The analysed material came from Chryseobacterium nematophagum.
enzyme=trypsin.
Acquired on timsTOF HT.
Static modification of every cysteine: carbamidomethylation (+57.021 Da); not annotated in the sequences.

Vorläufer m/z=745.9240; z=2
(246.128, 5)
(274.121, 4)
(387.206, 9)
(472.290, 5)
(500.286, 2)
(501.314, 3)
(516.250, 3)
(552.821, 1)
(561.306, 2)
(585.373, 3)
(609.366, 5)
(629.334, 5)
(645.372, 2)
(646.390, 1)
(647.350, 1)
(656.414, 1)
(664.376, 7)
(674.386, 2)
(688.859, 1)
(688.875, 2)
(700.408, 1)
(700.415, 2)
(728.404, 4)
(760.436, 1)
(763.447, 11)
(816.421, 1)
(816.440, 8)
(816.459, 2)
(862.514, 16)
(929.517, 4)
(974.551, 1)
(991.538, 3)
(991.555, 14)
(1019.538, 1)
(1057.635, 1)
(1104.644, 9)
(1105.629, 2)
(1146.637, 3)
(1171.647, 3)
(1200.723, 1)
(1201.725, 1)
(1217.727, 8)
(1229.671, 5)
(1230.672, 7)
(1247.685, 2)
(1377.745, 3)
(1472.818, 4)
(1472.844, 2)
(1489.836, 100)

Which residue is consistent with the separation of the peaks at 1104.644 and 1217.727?
For a gap of 113.083, the match is leucine or isoleucine (L/I), with residue mass 113.084.

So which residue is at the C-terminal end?
Lysine, i.e. K.

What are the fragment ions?
501.314 is y4 | 664.376 is y5 +Y | 763.447 is y6 +V | 862.514 is y7 +V | 991.555 is y8 +E | 1104.644 is y9 +L | 552.821 is y9++ | 1217.727 is y10 +L | 609.366 is y10++ | 274.121 is b2 +CI | 387.206 is b3 +L | 500.286 is b4 +L | 629.334 is b5 +E | 728.404 is b6 +V | 1146.637 is b9 +VYR | 1247.685 is b10 +T | 647.350 is y5-NH3 | 1229.671 is b10-H2O | 246.128 is a2 | 700.408 is a6 | 1230.672 is b10-H2O isotope

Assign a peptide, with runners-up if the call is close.
CILLEVVYRTPK
Assignment confidence: near certain

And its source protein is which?
DUF4377 domain-containing protein (D1631_17285, A0A3M7TMP7), residues 170 to 181; number of other genes with the same peptide: 1.

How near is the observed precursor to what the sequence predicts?
A theoretical m/z of 745.9236 puts the error at +0.5 ppm.

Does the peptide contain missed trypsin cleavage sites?
1: after R9.

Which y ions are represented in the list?
y4, y5, y6, y7, y8, y9 and y10.